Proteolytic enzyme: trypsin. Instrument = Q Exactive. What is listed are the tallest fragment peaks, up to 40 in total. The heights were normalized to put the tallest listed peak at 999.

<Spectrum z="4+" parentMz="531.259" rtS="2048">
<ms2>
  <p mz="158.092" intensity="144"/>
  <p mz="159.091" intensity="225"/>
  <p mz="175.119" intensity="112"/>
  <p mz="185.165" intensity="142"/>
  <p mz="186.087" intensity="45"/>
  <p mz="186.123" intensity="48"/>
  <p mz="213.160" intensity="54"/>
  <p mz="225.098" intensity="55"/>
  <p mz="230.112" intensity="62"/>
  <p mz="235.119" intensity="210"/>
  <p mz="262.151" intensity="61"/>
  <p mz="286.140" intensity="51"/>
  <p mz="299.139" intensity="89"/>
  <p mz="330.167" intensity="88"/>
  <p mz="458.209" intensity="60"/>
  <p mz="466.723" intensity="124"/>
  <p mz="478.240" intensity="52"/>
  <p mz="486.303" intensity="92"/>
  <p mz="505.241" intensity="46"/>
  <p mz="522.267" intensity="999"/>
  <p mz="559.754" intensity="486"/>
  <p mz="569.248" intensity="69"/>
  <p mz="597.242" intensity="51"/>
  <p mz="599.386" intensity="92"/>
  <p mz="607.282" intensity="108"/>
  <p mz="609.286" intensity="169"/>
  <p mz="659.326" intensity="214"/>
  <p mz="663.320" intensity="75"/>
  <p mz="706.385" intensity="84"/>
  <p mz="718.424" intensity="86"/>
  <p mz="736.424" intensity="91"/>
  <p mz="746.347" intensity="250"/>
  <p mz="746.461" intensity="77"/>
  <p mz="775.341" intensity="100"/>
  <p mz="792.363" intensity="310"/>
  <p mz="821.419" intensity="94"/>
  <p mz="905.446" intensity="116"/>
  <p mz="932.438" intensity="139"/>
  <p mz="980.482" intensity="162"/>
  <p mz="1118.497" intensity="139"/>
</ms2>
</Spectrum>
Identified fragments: 522.267 (y4); 559.754 (y9++); 792.363 (b8); 159.091 (imm. W); 659.326 (y5); 235.119 (int PH); 609.286 (y10++); 158.092 (a2); 185.165 (int LV-CO); 932.438 (y7); 1118.497 (y9); 466.723 (y7++); 905.446 (b9); 175.119 (y1); 607.282 (int PHTAAE); 775.341 (b8-NH3); 330.167 (y5++); 663.320 (b7); 262.151 (y2); 458.209 (y7-NH3++); 225.098 (int SH); 213.160 (int LV); 478.240 (int PHTAA); 286.140 (int VGE); 505.241 (y4-NH3); 186.087 (b2)
Putative IDs:
#1 NAPHTAAELVGEWSHPYSR	0.99
Modified residues: none
Elemental formula: C94H136N28O29
Theoretical neutral mass: 2121.0028 Da
Share of listed intensity explained: 76%
Bonds covered: 10 of 18
Measured neutral mass: 2121.007 Da